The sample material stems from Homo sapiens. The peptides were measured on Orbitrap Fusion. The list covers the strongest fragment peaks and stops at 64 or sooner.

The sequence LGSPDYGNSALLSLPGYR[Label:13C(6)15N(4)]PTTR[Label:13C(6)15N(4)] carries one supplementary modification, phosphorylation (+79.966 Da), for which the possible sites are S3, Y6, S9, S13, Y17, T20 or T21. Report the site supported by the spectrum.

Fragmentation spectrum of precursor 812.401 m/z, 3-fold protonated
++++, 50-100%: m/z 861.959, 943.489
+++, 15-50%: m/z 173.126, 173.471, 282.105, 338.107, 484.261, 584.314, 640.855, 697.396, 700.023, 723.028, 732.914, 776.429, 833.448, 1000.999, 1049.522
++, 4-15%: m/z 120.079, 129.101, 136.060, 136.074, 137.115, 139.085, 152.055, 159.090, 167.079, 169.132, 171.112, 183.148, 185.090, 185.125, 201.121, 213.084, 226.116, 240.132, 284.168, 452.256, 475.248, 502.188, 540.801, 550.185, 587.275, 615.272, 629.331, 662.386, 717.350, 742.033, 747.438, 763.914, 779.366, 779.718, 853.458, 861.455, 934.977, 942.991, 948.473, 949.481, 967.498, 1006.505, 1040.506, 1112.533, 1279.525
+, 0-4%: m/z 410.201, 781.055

The position is S3, as in LGS[Phospho]PDYGNSALLSLPGYR[Label:13C(6)15N(4)]PTTR[Label:13C(6)15N(4)]. ion(s): y17^2 at 943.489, y18^2 at 1000.999 and y19^2 at 1049.522 | fits: S3 | does not fit: Y6. S3 fits y14^2 at 776.429, y16^2 at 861.959 and y17^2 at 943.489; the alternative, S9, fails to. Fits S3, not S13: y14^2 at 776.429, y16^2 at 861.959 and y17^2 at 943.489.

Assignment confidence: 99%
Ion assignments:
imm Y	136.074
b2	171.112
LS-CO internal	173.126
PD-CO internal	185.090
y1	185.125
LS internal	201.121
PD internal	213.084
b3-H3PO4	240.132
b3	338.107
y8-H2O^2	475.248
y4	484.261
y9^2	540.801
b5	550.185
y10^2	584.314
b6-H3PO4	615.272
y11^2	640.855
y12^2	697.396
y19^3	700.023
y13^2	732.914
y14^2	776.429
prec-H3PO4^3	779.718
y15^2	833.448
y16^2	861.959
y17-NH3^2	934.977
y17^2	943.489
y8-H2O	949.481
y8	967.498
y18^2	1000.999
y19-H2O^2	1040.506
y19^2	1049.522
y21-H3PO4^2	1112.533